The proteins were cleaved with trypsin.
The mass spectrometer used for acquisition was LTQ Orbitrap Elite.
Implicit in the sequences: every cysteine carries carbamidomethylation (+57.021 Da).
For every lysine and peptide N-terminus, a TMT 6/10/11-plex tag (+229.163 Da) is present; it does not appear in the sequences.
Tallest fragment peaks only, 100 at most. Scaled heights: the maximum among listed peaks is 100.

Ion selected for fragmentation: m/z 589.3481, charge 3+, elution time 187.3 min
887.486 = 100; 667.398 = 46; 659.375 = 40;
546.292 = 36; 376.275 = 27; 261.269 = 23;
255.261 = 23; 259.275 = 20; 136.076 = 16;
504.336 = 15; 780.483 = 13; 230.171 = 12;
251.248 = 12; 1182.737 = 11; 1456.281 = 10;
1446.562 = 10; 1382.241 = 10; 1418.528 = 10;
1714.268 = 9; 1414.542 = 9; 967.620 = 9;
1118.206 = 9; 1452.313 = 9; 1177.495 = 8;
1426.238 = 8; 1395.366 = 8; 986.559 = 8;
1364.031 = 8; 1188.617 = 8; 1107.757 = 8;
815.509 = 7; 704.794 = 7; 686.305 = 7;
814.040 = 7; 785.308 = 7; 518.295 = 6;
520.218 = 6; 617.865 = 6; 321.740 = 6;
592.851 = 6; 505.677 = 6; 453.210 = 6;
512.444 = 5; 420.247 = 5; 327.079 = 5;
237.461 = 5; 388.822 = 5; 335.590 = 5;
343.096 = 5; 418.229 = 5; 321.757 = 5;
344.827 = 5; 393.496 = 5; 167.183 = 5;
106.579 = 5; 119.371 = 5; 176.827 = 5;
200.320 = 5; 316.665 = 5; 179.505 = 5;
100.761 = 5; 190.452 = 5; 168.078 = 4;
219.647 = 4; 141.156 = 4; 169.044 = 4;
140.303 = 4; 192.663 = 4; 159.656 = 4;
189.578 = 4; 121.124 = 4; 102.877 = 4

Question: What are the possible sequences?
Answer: MGQILDVIYQK
Reliability: secure

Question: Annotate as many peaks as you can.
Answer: 376.275 [y1]; 504.336 [y2]; 667.398 [y3]; 780.483 [y4]; 418.229 [b2]; 546.292 [b3]; 659.375 [b4]; 887.486 [b6]; 986.559 [b7]; 518.295 [a3]; 136.076 [Imm-Y]; 230.171 [tag ion]

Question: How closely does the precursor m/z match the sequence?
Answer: We calculate m/z 589.3477, so the error is +0.6 ppm.